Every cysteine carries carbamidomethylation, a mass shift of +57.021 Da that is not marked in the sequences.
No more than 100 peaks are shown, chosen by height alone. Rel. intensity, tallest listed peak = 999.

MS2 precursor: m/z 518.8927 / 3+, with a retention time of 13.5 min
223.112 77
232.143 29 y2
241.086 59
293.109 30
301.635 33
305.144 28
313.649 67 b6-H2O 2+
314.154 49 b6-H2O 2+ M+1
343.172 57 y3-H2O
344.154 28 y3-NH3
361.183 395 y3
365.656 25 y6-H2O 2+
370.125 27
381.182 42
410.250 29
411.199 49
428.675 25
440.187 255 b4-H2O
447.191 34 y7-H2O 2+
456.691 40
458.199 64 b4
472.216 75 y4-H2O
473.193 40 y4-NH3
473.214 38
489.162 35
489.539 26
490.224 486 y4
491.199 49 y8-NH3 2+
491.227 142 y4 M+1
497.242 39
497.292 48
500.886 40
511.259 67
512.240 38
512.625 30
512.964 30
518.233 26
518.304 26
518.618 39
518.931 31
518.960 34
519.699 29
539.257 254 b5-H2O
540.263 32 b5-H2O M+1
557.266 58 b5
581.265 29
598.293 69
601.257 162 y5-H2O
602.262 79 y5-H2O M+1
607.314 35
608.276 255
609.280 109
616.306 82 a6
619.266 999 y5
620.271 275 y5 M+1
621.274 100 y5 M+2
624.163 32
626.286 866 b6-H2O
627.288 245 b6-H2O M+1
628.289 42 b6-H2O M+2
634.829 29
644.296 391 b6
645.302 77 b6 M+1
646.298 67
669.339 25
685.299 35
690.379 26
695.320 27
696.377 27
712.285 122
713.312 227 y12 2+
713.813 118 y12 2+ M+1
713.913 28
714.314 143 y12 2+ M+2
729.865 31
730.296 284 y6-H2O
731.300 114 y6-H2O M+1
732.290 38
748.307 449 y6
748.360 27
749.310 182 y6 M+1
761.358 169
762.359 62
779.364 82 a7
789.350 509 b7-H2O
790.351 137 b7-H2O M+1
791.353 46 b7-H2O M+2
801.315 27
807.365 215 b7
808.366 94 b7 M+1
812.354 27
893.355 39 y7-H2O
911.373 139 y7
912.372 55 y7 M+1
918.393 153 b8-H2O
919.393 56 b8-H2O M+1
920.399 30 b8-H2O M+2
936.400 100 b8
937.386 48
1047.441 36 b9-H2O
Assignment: EGDRVSYEEEEGR (0.99)
Modifications: none
Theoretical neutral mass: 1553.6594 Da
Bond coverage: 9 of 12
Precursor neutral mass: 1553.656 Da

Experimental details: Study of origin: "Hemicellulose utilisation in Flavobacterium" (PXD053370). The origin of the sample is Flavobacterium sp. F52. Whole-cell proteomics of Flavobacterium strains grown on xyloglucan versus glucose as sole carbon source to identify the machinery for xyloglucan utilisation. Triplicate cultures were compared by label-free quantification, revealing an induced polysaccharide utilisation locus (XyGUL). The sample: material: whole cells; medium: minimal A medium with glucose. The peptides come from proteins digested with trypsin. The measurements were made on Orbitrap Fusion.